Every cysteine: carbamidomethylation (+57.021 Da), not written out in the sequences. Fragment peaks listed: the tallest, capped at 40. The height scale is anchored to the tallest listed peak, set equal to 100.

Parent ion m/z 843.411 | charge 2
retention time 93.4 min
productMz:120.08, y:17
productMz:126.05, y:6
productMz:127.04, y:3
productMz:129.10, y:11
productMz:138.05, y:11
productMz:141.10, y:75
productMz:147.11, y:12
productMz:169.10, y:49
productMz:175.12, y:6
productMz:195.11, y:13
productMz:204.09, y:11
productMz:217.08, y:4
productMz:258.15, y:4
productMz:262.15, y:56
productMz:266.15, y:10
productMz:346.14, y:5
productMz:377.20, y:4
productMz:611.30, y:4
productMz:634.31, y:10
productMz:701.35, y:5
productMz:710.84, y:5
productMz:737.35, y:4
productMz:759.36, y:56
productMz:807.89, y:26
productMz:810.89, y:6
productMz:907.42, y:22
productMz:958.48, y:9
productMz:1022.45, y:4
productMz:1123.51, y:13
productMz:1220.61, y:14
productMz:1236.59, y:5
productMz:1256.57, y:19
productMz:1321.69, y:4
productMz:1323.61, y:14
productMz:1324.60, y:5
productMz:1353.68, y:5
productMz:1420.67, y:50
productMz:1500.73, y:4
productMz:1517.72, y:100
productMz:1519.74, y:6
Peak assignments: y1 = 175.12, y2 = 262.15, y6 = 634.31, y8 = 907.42, y9 = 1022.45, y10 = 1123.51, y11 = 1236.59, y12 = 1323.61, y13 = 1420.67, y13++ = 710.84, y14 = 1517.72, y14++ = 759.36, y15++ = 807.89, b2 = 169.10, b3 = 266.15, a2 = 141.10, int PP = 195.11, int TD = 217.08, int GTV = 258.15, int PPSLTD = 611.30
Plausible peptides:
  APPPSLTDCIGTVDSR, 0.99
Modifications: only the fixed ones
Elemental formula: C70H116N20O26S
Backbone bonds with an ion: 11 of 15
Residues whose order the peaks leave open: C9-I10, G11-D14

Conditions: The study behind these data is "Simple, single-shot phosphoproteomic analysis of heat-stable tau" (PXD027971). The study's record names Macaca mulatta and Rattus norvegicus. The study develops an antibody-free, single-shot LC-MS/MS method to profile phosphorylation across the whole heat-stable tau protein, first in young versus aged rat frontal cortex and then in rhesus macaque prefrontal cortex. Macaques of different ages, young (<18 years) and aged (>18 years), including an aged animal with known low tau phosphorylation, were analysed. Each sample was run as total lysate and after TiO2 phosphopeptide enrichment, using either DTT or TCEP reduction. Sample conditions: material: dorsolateral prefrontal cortex; time: 28.6 years of age; age group: aged; extract: heat-stable fraction, total lysate (unenriched). Cleavage enzyme: trypsin. Source instrument: Q Exactive.